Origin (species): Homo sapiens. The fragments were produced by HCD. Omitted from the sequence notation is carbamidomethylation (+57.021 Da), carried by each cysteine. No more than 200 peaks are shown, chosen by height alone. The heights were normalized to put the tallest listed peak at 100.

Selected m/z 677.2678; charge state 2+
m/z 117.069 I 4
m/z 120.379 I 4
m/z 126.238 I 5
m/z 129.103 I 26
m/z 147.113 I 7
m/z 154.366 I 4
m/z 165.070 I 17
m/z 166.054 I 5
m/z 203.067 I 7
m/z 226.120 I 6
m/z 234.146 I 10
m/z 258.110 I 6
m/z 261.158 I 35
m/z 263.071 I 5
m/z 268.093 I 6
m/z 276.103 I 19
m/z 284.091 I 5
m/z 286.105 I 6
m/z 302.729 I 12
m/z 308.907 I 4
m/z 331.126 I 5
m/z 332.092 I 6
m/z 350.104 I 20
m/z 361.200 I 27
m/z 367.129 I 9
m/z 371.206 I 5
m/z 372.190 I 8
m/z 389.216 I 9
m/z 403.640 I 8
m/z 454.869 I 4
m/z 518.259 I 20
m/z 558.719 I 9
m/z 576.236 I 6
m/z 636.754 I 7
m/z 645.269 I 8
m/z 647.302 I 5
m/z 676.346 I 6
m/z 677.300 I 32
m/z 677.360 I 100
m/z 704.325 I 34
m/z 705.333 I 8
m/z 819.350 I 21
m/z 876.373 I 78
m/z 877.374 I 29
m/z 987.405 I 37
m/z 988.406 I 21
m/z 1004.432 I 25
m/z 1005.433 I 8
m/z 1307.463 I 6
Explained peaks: 147.113 = y(1) +K | 261.158 = y(2) +N | 389.216 = y(3) +Q | 518.259 = y(4) +E | 647.302 = y(5) +E | 704.325 = y(6) +G | 819.350 = y(7) +D | 876.373 = y(8) +G | 1004.432 = y(9) +Q | 576.236 = y(10)++ +M(+15.99) | 203.067 = b(2) +SD | 350.104 = b(3) +M(+15.99) | 129.103 = y(1)-H2O | 371.206 = y(3)-H2O | 372.190 = y(3)-NH3 | 987.405 = y(9)-NH3 | 286.105 = b(3)-CH4SO | 332.092 = b(3)-H2O | 645.269 = p-CH4SO++ | 258.110 = int. EQ | 263.071 = int. DM(+15.99) | 276.103 = int. M(+15.99)Q | 705.333 = y(6) 13C | 877.374 = y(8) 13C | 988.406 = y(9)-NH3 13C | 1005.433 = y(9) 13C
Candidate sequences: {"SDM(+15.99)QGDGEEQNK": "confident, 99%"}
Formula: C50H80N16O26S; Calculated mass: 1352.5150 Da; Matched intensity: 61%; Protein: 14-3-3 protein epsilon (YWHAE, P62258); Location: 233-244; Species: Homo sapiens